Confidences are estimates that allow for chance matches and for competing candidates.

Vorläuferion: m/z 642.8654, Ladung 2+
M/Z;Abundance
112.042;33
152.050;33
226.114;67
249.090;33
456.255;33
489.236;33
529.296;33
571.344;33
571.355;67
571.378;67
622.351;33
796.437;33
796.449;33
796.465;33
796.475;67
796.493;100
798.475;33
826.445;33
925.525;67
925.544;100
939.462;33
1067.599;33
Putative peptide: LVM[Oxidation]EPQPVTVR
Confidence: fairly confident
Modified residues: oxidation on M3; Molecular formula: C56H97N15O17S; Calculated monoisotopic mass: 1283.6908 Da; Error: +19.8 ppm; Protein's organism: Chlamydomonas reinhardtii; Observed mass: 1283.716 Da
Marked peaks: 489.236 b4, 571.355 y5, 796.465 y7, 925.525 y8

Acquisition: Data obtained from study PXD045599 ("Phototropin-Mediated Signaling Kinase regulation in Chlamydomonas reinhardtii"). Sample from Chlamydomonas reinhardtii. The sample was digested using trypsin. The instrument was TripleTOF 5600.